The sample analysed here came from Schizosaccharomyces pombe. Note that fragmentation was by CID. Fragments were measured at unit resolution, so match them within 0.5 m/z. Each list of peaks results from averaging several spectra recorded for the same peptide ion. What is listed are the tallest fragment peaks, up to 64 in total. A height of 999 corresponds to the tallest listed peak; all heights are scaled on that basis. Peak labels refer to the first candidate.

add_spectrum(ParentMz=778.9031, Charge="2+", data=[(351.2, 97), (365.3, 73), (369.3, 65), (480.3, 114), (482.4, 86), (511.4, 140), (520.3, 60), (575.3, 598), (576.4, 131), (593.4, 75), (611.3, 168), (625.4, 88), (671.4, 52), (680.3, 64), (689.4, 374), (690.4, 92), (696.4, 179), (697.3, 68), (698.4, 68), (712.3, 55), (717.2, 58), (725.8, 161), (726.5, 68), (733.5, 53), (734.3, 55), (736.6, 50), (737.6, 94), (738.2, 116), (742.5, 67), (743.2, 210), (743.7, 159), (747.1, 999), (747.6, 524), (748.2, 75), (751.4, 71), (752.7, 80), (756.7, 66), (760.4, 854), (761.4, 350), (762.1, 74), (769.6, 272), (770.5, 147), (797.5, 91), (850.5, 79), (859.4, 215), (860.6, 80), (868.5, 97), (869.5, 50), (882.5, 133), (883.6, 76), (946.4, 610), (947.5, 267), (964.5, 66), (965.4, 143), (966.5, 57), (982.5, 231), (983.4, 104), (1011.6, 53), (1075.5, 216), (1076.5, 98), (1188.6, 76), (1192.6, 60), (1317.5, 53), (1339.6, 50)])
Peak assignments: 760.4 y7, 946.4 y9, 575.3 y5, 689.4 y6, 761.4 y7 isotope, 947.5 y9 isotope, 982.5 b9, 1075.5 y10, 859.4 y8, 611.3 b5, 965.4 b9-17, 576.4 y5 isotope, 983.4 b9 isotope, 1076.5 y10 isotope, 351.2 b3-18, 868.5 b8, 690.4 y6 isotope, 797.5 b7, 860.6 y8 isotope, 850.5 b8-18, 1188.6 y11, 593.4 b5-18, 365.3 y3, 698.4 b6, 964.5 b9-18, 369.3 b3, 680.3 b6-18, 1192.6 b11, 966.5 b9-17 isotope, 671.4 y6-18, 869.5 b8 isotope, 1339.6 b12
Candidate peptides:
#1 Q(pyro)KELESVANPIM(ox)AK	99%
Theoretical neutral mass: 1555.7916 Da
Matched intensity: 56%
Protein match: Probable heat shock protein ssa2 (ssa2, O59855)
Protein positions: 594-607
Protein's organism: Schizosaccharomyces pombe
Residues whose order the peaks leave open: Q1-E3, P10-I11, A13-K14